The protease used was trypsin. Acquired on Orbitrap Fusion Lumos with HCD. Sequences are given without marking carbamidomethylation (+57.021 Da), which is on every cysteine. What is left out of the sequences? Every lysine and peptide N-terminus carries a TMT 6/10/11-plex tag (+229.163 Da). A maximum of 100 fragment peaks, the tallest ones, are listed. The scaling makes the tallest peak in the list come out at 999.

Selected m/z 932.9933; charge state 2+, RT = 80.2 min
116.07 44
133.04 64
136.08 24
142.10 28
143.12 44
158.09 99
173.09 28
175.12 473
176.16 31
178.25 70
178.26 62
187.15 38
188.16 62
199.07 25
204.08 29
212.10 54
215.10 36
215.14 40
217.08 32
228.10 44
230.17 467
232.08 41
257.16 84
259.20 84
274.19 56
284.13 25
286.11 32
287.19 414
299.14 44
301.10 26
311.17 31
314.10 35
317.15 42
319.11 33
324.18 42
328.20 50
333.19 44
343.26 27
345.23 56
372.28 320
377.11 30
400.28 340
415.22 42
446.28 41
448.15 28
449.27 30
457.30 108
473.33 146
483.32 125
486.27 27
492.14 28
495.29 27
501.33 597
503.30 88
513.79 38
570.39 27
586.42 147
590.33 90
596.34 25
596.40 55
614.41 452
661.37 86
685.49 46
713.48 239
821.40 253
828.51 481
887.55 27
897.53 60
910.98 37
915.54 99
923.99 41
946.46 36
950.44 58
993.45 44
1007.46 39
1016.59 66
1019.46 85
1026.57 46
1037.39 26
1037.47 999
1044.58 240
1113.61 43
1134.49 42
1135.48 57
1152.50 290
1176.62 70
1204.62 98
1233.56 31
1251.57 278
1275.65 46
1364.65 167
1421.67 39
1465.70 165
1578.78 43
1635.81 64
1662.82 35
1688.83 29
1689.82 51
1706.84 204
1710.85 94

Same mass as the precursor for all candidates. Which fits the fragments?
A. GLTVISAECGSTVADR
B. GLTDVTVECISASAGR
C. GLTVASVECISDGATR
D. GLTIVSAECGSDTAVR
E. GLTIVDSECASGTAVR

E

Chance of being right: 99%
Assignments:
- 175.12: y1
- 274.19: y2
- 345.23: y3
- 446.28: y4
- 503.30: y5
- 590.33: y6
- 661.37: y7
- 821.40: y8
- 950.44: y9
- 1037.47: y10
- 1152.50: y11
- 1251.57: y12
- 1364.65: y13
- 1465.70: y14
- 1578.78: y15
- 287.19: b1
- 400.28: b2
- 501.33: b3
- 614.41: b4
- 713.48: b5
- 828.51: b6
- 915.54: b7
- 1044.58: b8
- 1204.62: b9
- 1275.65: b10
- 158.09: y1-NH3
- 257.16: y2-NH3
- 328.20: y3-NH3
- 486.27: y5-NH3
- 1019.46: y10-H2O
- 1134.49: y11-H2O
- 1135.48: y11-NH3
- 1233.56: y12-H2O
- 483.32: b3-H2O
- 596.40: b4-H2O
- 897.53: b7-H2O
- 1026.57: b8-H2O
- 259.20: a1
- 372.28: a2
- 473.33: a3
- 586.42: a4
- 685.49: a5
- 887.55: a7
- 1016.59: a8
- 1176.62: a9
- 923.99: p-H2O++
- 173.09: internal-TA
- 187.15: internal-LT-CO
- 199.07: internal-SE-H2O
- 204.08: internal-CA-CO
- 215.10: internal-VD
- 215.14: internal-LT
- 217.08: internal-SE
- 232.08: internal-CA
- 301.10: internal-CAS-H2O
- 317.15: internal-ASGT
- 319.11: internal-CAS
- 377.11: internal-SEC
- 415.22: internal-IVDS
- 448.15: internal-SECA
- 492.14: internal-DSEC
- 133.04: imm(C(cam))
- 230.17: intact tag